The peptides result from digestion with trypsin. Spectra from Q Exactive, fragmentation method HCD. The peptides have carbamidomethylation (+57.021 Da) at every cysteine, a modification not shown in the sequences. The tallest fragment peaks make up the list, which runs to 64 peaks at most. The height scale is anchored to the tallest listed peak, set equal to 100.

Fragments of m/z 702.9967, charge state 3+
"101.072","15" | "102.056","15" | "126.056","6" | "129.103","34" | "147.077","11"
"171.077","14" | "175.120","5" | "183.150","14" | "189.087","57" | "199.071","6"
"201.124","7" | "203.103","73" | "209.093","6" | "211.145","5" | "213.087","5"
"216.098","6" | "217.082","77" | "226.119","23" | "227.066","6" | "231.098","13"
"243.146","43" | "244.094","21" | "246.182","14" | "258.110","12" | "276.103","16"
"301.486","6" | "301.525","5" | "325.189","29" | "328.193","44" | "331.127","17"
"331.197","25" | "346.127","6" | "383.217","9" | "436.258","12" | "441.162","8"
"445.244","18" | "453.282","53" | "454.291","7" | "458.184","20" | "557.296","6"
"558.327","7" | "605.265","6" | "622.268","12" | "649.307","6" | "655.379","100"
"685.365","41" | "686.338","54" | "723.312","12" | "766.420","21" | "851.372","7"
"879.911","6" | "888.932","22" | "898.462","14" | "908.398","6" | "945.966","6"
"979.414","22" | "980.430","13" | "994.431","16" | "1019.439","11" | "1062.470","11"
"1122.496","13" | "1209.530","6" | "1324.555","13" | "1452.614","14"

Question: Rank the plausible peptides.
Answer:
#1 SENPGHTQGATEDQPLNKPS [secure]

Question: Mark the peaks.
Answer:
y2: 203.103
y3: 331.197
y4: 445.244
y5: 558.327
y6: 655.379
y6 2+: 328.193
y8: 898.462
y17 2+: 888.932
y18 2+: 945.966
b2: 217.082
b3: 331.127
b6: 622.268
b7: 723.312
b8: 851.372
b9: 908.398
b10: 979.414
b12: 1209.530
b12 2+: 605.265
b13: 1324.555
b14: 1452.614
y7-NH3: 766.420
y7-H2O 2+: 383.217
y17-H2O 2+: 879.911
b2-H2O: 199.071
b11-H2O: 1062.470
a2: 189.087
int PL-CO: 183.150
int PL: 211.145
int TE-H2O: 213.087
int EN-CO: 216.098
int QP: 226.119
int TE: 231.098
int NK: 243.146
int EN: 244.094
int PLN: 325.189
int TED: 346.127
int PLNK: 453.282
imm Q: 101.072
imm E: 102.056

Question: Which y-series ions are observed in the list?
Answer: y2, y3, y4, y5, y6, y8, y17 and y18.

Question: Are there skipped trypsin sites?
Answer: No missed sites.

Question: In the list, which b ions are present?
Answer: b2, b3, b6, b7, b8, b9, b10, b12, b13 and b14.